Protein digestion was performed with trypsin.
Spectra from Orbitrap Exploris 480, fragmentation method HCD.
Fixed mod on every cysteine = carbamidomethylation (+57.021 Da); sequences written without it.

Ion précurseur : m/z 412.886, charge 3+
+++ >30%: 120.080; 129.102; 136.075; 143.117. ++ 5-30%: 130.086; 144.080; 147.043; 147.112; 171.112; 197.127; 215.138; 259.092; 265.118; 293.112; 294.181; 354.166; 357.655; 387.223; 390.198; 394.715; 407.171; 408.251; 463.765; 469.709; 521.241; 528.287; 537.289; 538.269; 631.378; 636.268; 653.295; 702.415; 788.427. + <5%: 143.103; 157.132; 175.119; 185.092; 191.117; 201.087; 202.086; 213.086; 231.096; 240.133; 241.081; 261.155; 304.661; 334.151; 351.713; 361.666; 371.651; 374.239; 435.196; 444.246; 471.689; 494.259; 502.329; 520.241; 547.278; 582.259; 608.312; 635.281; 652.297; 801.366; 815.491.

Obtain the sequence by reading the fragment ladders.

For the precursor at m/z 412.886 in charge state 3+, the neutral mass is 1235.636 Da.

y series, reading in from the C-terminus, initial value water plus a proton (19.018):
y1 147.112: +128.094 = K
y2 261.155: +114.043 = N
y3 374.239: +113.084 = L/I
y4 502.329: +128.090 = K
y5 631.378: +129.049 = E
y6 702.415: +71.037 = A
y7 815.491: +113.076 = L/I
Going from the last y ion to the whole peptide (MH+): 421.15 = an unread stretch

Reading, N- to C-terminus: [gap 421.15]LAEKLNK (unresolved stretches are given as masses). Leu and Ile weigh the same, so both are written L.

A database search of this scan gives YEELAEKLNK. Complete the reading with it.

- YEE: calculated 421.149, observed 421.15
Peptide mass: 1235.640 Da (calculated).

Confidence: 0.99
Fragment matches: 129.102 -> y1-H2O | 130.086 -> y1-NH3 | 136.075 -> imm Y | 147.112 -> y1 | 261.155 -> y2 | 265.118 -> a2 | 293.112 -> b2 | 351.713 -> y6²⁺ | 374.239 -> y3 | 408.251 -> y7²⁺ | 463.765 -> y8-H2O²⁺ | 502.329 -> y4 | 528.287 -> y9-H2O²⁺ | 537.289 -> y9²⁺ | 631.378 -> y5 | 702.415 -> y6 | 815.491 -> y7